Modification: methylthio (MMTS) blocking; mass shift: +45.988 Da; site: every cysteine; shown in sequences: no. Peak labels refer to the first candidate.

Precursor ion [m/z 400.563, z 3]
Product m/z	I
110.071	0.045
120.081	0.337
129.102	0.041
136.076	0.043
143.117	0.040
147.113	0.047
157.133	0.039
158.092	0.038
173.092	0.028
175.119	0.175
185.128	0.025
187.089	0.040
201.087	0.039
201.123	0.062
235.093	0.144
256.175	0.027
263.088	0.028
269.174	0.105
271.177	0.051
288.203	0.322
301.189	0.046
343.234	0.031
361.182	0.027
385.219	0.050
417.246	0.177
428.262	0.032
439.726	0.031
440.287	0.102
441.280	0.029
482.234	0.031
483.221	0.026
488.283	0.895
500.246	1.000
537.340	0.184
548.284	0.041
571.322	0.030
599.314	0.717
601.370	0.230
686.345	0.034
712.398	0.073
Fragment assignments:
175.119 y1 +R
288.203 y2 +L
417.246 y3 +E
488.283 y4 +A
601.370 y5 +I
301.189 y5++
256.175 b2 +RV
385.219 b3 +E
500.246 b4 +D
599.314 b5 +V
712.398 b6 +I
158.092 y1-NH3
271.177 y2-NH3
120.081 b2-NH3++
482.234 b4-H2O
483.221 b4-NH3
571.322 a5
157.133 internal-IA-CO
173.092 internal-AE-CO
185.128 internal-IA
201.087 internal-AE
Possible identities:
1) RVEDVIAELR (prob. 99%)
Calculated mass: 1198.6670 Da
Bonds covered: 8 of 9
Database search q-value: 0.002
Species: Rattus norvegicus
Precursor neutral mass: 1198.667 Da

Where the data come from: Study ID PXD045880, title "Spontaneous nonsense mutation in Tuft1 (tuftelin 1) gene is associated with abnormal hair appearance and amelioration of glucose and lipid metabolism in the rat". The specimen is from Rattus norvegicus. The study asks how a spontaneous nonsense mutation in the Tuft1 gene, found in the BXH6 recombinant inbred rat strain, affects glucose and lipid metabolism. Liver proteomes of four wild-type and four Tuft1 mutant BXH6 rats were compared by label-free DDA proteomics. Experimental condition: strain: BXH6 recombinant inbred; material: liver; genotype: Tuft1 nonsense mutant. Protein digestion was performed with trypsin. Run on Orbitrap Exploris 480, fragmented with HCD.